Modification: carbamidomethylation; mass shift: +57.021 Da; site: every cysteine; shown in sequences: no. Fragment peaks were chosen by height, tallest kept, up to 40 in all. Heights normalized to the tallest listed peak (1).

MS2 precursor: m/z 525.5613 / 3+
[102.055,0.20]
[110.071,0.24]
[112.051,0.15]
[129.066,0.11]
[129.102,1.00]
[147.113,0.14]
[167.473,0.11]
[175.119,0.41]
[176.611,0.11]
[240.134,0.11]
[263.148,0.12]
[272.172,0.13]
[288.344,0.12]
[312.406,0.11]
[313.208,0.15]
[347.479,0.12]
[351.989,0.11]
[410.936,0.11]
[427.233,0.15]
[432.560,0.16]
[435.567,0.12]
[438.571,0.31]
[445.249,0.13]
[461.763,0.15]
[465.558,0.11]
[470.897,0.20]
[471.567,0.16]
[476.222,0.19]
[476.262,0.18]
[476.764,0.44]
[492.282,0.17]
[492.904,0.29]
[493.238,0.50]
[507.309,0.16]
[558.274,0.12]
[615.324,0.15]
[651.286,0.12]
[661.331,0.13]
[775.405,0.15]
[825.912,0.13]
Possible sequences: unidentified
Neutral mass: 1573.662 Da

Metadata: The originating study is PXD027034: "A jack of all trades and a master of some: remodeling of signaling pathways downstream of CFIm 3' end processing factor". The analysed material came from Homo sapiens. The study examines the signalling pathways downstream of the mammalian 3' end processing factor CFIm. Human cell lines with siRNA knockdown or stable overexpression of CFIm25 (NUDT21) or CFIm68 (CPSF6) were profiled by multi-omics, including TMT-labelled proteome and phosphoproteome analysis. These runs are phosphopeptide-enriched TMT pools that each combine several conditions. Conditions of this sample: material: cultured cells (cell line). MS used: Q Exactive HF.